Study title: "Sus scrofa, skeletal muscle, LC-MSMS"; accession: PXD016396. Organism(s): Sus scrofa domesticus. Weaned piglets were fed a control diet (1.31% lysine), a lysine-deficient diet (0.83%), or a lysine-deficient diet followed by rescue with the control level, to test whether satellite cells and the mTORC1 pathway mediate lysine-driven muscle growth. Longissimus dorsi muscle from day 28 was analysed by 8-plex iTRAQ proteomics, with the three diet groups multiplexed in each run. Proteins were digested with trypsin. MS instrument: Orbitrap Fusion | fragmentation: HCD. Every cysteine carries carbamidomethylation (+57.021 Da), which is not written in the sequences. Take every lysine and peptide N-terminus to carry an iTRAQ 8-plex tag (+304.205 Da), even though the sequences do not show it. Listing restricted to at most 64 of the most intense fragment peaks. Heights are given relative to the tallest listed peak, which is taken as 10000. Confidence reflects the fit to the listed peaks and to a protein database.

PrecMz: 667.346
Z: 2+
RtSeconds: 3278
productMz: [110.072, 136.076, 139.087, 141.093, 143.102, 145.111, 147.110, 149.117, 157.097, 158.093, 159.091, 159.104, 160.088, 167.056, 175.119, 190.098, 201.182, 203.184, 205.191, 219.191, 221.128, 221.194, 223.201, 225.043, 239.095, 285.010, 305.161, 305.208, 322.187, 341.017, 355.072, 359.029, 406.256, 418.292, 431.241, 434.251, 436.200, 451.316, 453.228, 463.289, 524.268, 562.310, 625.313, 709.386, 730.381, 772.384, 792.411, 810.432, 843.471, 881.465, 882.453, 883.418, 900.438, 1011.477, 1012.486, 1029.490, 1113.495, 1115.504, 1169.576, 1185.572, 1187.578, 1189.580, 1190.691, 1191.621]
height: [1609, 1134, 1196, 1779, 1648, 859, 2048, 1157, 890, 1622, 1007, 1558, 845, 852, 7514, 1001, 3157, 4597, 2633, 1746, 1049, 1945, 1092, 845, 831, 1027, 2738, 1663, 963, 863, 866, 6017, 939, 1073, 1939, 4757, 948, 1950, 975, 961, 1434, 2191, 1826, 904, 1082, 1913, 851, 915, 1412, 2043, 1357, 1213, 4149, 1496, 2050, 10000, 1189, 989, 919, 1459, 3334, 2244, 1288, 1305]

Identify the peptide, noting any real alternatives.
EQFTAMFR
P(correct): 99%

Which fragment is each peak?
158.093,y1-NH3
175.119,y1
305.161,y2-NH3
322.187,y2
406.256,a1
434.251,b1
436.200,y3-NH3
453.228,y3
524.268,y4
562.310,b2
625.313,y5
709.386,b3
772.384,y6
792.411,b4-H2O
810.432,b4
881.465,b5
883.418,y7-NH3
900.438,y7